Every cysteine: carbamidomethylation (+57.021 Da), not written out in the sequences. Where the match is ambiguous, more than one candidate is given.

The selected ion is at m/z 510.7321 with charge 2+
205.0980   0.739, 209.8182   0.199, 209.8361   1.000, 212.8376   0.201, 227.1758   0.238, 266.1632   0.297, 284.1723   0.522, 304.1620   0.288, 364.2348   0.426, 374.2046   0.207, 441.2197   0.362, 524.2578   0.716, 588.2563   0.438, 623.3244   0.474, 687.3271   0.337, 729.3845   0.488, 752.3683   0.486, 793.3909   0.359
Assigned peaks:
m/z 205.0980: b(2)+
m/z 304.1620: y(2)+
m/z 441.2197: y(3)+
m/z 524.2578: y(4)-CH4SO+
m/z 588.2563: y(4)+
m/z 623.3244: y(5)-CH4SO+
m/z 687.3271: y(5)+
m/z 752.3683: y(6)-CH4SO+
Top candidate: GFEVM[Oxidation]HER
Assignment confidence: confident, 99%
Modified residues: oxidation on M5; Precursor error: +0.2 ppm; Matched intensity: 49%; Measured neutral mass: 1019.450 Da; Cleavage: one end was not made by the enzyme; Order not shown by the fragments: G1-F2, E7-R8

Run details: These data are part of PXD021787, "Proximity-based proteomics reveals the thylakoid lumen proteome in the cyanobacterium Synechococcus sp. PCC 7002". Species listed for the study: Synechococcus sp. and Picosynechococcus sp. PCC 7002. Recorded for this sample: strain: PCC 7002; material: cells; medium: A+ medium, 37 °C, continuous light; treatment: biotin-phenol 2.5 mM 30 min then H2O2 10 mM 1 min (APEX2 labelling); extract: streptavidin enrichment of biotinylated proteins, on-bead trypsin digest. The digestion used trypsin. Analysis was carried out on Q Exactive HF-X. Where isotope peaks gave a fragment's charge, it was converted to its singly charged m/z.